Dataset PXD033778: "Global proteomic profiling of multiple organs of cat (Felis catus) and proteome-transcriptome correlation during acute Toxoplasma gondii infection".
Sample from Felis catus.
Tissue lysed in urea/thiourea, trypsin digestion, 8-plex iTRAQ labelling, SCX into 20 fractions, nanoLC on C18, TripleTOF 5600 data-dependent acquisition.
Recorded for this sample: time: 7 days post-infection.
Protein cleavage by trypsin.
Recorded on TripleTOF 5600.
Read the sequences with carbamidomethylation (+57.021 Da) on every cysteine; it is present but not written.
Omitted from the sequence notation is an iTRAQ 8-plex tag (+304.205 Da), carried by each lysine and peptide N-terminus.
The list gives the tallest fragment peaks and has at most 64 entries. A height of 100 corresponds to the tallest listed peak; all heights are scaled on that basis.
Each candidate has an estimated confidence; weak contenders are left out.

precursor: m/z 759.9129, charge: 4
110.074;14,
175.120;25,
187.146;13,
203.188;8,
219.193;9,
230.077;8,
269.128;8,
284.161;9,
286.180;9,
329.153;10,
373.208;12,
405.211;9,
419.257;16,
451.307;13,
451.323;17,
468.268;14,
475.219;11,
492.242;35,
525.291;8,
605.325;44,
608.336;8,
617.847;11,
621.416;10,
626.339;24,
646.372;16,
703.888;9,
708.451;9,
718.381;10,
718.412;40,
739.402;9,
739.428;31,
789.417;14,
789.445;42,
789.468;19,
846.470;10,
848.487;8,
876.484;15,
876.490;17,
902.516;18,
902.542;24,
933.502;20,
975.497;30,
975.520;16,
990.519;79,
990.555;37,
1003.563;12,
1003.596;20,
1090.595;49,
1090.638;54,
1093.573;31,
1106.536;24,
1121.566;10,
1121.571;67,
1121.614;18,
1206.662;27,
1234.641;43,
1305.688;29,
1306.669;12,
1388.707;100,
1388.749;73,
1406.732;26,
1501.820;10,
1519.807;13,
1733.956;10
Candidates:
1. YGTLHGGMIATLVDNVSTLALISTER | firm, 99%
Formula: C126[13C]7H222N35[15N]O42S
Calculated monoisotopic mass: 3035.6268 Da
Error: -1.4 ppm
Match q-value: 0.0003
Source protein: Thioesterase domain-containing protein (ACOT13, A0ABI7ZDU6)
Species: Felis catus
Residues the ladder does not order: V13-V16, T24-E25
Peak assignments:
110.074;14 = imm(H),
175.120;25 = y(1),
187.146;13 = ?,
203.188;8 = ?,
219.193;9 = ?,
230.077;8 = internal-DN,
269.128;8 = ?,
284.161;9 = ?,
286.180;9 = ?,
329.153;10 = ?,
373.208;12 = internal-STLA,
405.211;9 = y(3),
419.257;16 = ?,
451.307;13 = ?,
451.323;17 = ?,
468.268;14 = b(1),
475.219;11 = y(4)-NH3,
492.242;35 = y(4),
525.291;8 = b(2),
605.325;44 = y(5),
608.336;8 = b(3)-H2O,
617.847;11 = ?,
621.416;10 = ?,
626.339;24 = b(3),
646.372;16 = ?,
703.888;9 = b(11) 2+,
708.451;9 = ?,
718.381;10 = ?,
718.412;40 = y(6),
739.402;9 = ?,
739.428;31 = b(4),
789.417;14 = ?,
789.445;42 = y(7),
789.468;19 = ?,
846.470;10 = ?,
848.487;8 = a(5),
876.484;15 = ?,
876.490;17 = b(5),
902.516;18 = ?,
902.542;24 = y(8),
933.502;20 = b(6),
975.497;30 = ?,
975.520;16 = ?,
990.519;79 = b(7),
990.555;37 = ?,
1003.563;12 = y(9),
1003.596;20 = ?,
1090.595;49 = y(10),
1090.638;54 = ?,
1093.573;31 = a(8),
1106.536;24 = ?,
1121.566;10 = ?,
1121.571;67 = b(8),
1121.614;18 = ?,
1206.662;27 = a(9),
1234.641;43 = b(9),
1305.688;29 = b(10),
1306.669;12 = ?,
1388.707;100 = ?,
1388.749;73 = b(11)-H2O,
1406.732;26 = b(11),
1501.820;10 = b(12)-H2O,
1519.807;13 = b(12),
1733.956;10 = ?